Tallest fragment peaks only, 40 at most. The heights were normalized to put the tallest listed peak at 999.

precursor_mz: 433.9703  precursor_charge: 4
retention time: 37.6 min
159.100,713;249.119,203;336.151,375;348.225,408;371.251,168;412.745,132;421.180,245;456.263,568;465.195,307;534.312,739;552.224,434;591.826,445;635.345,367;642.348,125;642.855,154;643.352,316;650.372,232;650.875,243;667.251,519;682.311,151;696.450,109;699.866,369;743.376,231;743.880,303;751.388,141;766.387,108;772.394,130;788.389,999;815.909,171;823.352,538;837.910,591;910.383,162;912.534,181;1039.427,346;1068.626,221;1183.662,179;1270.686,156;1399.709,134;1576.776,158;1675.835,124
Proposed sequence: SSGSESDRSERPALVR [99%]
Calculated mass: 1731.8500 Da | Precursor error: +1.2 ppm | Share of listed intensity explained: 73% | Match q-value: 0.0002 | Protein: Adenomatous polyposis coli protein (Apc, B2RUG9) | Organism: Mus musculus | Neutral mass: 1731.852 Da | Order not shown by the fragments: S1-G3, R11-A13, L14-V15
Labelled peaks: 159.100 (z1), 249.119 (c3), 336.151 (c4), 348.225 (z6++), 371.251 (z3), 412.745 (z7++), 456.263 (z8++), 465.195 (c5), 534.312 (z9++), 552.224 (c6), 591.826 (z10++), 635.345 (z11++), 667.251 (c7), 682.311 (c13++), 696.450 (z6+H), 699.866 (z12++), 743.376 (z13++), 743.880 (z13++ 13C), 788.389 (c15++), 823.352 (c8), 910.383 (c9), 1039.427 (c10), 1068.626 (z9+H), 1270.686 (z11+H)

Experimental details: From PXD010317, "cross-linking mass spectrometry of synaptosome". Source species: Mus musculus. Sample details: run type: fraction series; strain: C57BL/6; material: hippocampus; extract: synaptosome fraction; treatment: DSSO cross-linking; fraction: SCX fraction 19. Proteins were digested with trypsin. MS/MS on LTQ Orbitrap Elite, fragmentation by ETD.